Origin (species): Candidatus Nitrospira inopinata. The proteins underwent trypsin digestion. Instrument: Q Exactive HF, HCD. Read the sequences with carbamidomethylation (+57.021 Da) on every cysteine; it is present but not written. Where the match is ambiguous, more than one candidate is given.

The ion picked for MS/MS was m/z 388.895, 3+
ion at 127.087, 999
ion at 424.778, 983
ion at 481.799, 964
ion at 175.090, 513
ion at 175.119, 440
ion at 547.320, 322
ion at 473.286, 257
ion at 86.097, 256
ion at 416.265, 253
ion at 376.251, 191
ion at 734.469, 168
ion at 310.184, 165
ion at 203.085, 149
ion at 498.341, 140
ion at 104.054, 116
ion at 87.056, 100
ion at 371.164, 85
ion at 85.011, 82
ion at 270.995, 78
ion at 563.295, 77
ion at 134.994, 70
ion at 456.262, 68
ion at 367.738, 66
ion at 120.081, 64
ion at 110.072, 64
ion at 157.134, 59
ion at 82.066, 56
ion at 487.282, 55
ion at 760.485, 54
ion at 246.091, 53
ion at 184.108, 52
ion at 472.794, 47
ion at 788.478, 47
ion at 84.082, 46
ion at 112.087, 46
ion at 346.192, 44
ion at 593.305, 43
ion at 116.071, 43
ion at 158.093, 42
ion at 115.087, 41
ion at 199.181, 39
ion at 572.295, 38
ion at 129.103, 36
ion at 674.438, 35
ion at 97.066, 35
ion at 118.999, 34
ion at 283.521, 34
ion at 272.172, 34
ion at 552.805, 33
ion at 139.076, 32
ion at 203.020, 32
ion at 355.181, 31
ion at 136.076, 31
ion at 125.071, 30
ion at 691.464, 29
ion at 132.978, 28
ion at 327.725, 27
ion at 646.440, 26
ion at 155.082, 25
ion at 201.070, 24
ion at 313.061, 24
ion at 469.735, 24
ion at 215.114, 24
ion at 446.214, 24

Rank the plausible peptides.
#1 AMNPPRPLIR (prob. 99%)

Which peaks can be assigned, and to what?
imm(L/I) at 86.097; imm(N) at 87.056; imm(M) at 104.054; imm(R-NH3) at 112.087; y1-NH3 at 158.093; a2 at 175.090; y1 at 175.119; b2 at 203.085; internal MN at 246.091; y7+++ at 283.521; y5++ at 327.725; y6-NH3++ at 367.738; y6++ at 376.251; y7-NH3++ at 416.265; y7++ at 424.778; y8-NH3++ at 473.286; y8++ at 481.799; y4 at 498.341; y9++ at 547.320; internal PPRPLI at 674.438; y6-NH3 at 734.469